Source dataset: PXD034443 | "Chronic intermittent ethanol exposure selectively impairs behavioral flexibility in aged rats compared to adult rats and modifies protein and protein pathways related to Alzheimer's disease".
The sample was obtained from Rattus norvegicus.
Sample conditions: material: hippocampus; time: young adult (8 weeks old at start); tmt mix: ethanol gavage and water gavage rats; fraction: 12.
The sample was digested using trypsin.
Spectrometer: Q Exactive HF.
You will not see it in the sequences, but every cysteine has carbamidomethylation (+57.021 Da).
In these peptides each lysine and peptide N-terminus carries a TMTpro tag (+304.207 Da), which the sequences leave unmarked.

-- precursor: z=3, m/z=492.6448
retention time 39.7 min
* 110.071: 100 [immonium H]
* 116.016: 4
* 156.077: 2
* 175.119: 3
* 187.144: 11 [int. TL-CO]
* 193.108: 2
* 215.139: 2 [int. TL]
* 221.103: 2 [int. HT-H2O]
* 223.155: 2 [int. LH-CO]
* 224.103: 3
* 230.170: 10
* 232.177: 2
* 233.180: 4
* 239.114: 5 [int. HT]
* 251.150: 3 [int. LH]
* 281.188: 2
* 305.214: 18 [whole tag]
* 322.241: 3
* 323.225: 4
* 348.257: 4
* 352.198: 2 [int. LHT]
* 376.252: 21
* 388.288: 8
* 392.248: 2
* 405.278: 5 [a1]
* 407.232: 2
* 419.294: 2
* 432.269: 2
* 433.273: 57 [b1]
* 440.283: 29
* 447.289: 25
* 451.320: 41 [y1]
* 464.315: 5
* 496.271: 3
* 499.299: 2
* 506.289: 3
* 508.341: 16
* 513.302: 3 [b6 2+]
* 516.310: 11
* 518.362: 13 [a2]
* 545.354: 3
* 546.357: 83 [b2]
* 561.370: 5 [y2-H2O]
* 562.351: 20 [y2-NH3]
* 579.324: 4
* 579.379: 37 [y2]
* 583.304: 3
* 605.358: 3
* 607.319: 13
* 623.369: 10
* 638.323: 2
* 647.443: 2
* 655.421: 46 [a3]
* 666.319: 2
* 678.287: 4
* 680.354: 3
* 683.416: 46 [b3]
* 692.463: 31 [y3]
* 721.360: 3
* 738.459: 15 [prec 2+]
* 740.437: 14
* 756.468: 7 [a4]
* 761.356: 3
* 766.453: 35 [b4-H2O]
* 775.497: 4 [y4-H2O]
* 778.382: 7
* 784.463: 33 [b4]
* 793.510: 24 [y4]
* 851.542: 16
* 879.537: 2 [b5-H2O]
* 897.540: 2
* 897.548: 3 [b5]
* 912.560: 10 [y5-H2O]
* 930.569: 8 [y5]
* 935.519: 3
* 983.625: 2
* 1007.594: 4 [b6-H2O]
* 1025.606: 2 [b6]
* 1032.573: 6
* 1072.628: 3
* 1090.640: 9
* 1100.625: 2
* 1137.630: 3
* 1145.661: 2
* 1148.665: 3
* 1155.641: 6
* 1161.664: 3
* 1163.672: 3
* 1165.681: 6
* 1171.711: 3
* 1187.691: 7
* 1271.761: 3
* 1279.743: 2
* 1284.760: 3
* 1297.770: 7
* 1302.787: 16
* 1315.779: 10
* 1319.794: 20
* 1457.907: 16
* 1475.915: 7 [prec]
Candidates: {"QLHTLQK": 0.99}
PTMs: only the fixed ones
Explained intensity: 63%
Backbone bonds with an ion: 6 of 6
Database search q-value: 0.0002
Order taken from the database: none